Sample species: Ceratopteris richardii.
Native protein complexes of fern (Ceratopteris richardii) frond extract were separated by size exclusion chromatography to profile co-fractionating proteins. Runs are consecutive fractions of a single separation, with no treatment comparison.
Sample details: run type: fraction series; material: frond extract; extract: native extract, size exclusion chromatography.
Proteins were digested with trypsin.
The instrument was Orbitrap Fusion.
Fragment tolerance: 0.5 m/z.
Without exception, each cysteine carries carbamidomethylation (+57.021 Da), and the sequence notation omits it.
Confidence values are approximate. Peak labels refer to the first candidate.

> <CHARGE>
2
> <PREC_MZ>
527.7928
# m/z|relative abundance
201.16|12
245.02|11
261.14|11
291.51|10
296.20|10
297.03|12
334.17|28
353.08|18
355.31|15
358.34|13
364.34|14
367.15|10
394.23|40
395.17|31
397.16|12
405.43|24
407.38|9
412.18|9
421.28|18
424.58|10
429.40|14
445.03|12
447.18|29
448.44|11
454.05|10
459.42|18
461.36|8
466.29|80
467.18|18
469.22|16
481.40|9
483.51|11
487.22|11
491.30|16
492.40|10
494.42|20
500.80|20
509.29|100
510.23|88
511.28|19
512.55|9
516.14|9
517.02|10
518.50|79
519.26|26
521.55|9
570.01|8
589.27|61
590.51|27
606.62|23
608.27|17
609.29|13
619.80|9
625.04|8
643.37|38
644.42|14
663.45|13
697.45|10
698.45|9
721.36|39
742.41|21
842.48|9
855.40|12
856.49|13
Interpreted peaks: 334.17 is y3+ +DEA | 447.18 is y4+ +L | 589.27 is y6+ +AA | 842.48 is y9+ +PGV | 367.15 is b4+ | 466.29 is b5+ +V | 608.27 is b7+ +AA | 721.36 is b8+ +L | 467.18 is b5+ isotope
Best match: VLPGVAALDEA - very high
PTMs: none
Molecular formula: C47H79N11O16
Mass error: +0.4 ppm
Bonds covered: 5 of 10
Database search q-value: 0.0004
Protein match: Phosphoglycerate kinase (KP509_10G038000, A0A8T2U0V9)
Location: 487-497
Taxon: Ceratopteris richardii